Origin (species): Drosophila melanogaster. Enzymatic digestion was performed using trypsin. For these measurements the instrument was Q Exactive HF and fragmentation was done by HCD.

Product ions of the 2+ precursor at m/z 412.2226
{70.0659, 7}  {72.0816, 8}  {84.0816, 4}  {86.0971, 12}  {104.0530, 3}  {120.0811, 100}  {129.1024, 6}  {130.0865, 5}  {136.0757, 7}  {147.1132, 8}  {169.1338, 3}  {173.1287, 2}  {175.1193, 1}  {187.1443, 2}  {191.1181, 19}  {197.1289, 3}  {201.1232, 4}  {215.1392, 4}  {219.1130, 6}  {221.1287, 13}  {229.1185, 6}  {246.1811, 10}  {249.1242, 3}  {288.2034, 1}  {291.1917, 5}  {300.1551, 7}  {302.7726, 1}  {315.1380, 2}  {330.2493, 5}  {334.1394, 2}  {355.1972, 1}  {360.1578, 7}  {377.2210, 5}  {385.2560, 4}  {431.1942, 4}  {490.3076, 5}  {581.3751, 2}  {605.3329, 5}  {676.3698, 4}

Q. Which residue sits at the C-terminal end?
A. Lysine, i.e. K.

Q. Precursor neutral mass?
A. It comes to 822.431 Da, via (m/z − 1.00728) × 2.

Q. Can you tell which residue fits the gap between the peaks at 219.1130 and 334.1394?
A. The separation is 115.0264, consistent with aspartate (D) at residue mass 115.0269.

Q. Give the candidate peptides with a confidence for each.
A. FADLMVK
Estimated probability: 99%

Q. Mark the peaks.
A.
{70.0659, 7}[?]  {72.0816, 8}[V immonium]  {84.0816, 4}[K-NH3 immonium]  {86.0971, 12}[L/I immonium]  {104.0530, 3}[M immonium]  {120.0811, 100}[F immonium]  {129.1024, 6}[y1-H2O]  {130.0865, 5}[y1-NH3]  {136.0757, 7}[?]  {147.1132, 8}[y1]  {169.1338, 3}[?]  {173.1287, 2}[?]  {175.1193, 1}[?]  {187.1443, 2}[?]  {191.1181, 19}[a2]  {197.1289, 3}[?]  {201.1232, 4}[DL-CO internal]  {215.1392, 4}[?]  {219.1130, 6}[b2]  {221.1287, 13}[?]  {229.1185, 6}[DL internal]  {246.1811, 10}[y2]  {249.1242, 3}[?]  {288.2034, 1}[?]  {291.1917, 5}[?]  {300.1551, 7}[ADL internal]  {302.7726, 1}[?]  {315.1380, 2}[?]  {330.2493, 5}[?]  {334.1394, 2}[b3]  {355.1972, 1}[?]  {360.1578, 7}[DLM internal]  {377.2210, 5}[y3]  {385.2560, 4}[?]  {431.1942, 4}[ADLM internal]  {490.3076, 5}[y4]  {581.3751, 2}[?]  {605.3329, 5}[y5]  {676.3698, 4}[y6]

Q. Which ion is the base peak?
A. The identity of the m/z 120.0811 peak is F immonium: the immonium ion of phenylalanine.

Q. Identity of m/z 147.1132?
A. The peak at m/z 147.1132 is the ion y1, which here means the last residue (K), charge 1+.

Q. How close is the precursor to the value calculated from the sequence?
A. From the calculated m/z, 412.2228, an error of -0.4 ppm follows.

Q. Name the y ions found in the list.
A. y1, y2, y3, y4, y5 and y6.